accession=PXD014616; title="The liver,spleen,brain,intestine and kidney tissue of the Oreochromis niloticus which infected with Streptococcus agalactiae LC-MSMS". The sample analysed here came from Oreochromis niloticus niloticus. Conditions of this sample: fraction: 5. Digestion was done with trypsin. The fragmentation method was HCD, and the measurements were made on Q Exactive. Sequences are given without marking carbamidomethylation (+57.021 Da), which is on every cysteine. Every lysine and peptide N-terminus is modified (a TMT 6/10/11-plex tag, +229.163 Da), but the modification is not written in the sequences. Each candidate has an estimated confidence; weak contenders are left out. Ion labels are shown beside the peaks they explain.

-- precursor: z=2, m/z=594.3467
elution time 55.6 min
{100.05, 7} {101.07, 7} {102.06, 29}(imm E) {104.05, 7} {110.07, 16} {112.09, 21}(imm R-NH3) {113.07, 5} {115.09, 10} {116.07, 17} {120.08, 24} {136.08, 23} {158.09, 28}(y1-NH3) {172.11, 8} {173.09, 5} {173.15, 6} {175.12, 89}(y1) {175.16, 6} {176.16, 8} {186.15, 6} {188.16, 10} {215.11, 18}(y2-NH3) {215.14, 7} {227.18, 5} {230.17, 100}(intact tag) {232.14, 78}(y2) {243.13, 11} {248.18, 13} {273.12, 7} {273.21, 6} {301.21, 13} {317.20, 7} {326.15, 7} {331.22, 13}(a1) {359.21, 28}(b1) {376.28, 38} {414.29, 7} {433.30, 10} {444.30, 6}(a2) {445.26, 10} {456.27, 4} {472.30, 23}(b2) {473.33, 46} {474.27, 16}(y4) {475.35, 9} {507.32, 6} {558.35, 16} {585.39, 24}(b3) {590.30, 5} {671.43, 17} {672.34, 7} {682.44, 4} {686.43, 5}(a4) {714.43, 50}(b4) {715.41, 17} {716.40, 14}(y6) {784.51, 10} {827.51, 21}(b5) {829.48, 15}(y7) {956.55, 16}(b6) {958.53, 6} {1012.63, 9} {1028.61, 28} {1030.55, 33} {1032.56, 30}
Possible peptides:
  ELLELEGR (confidence 98%)
Mods: only the fixed ones
Precursor error: +2.4 ppm
Source protein: Syntaxin 11a (STX11, I3KY44)
Location: 227-234
Residues whose order the peaks leave open: none
Further peaks fit a co-eluting peptide: SQLIILDR [z=2] - b2 445.26, b3 558.35, b4 671.43, b5 784.51, b7 1012.63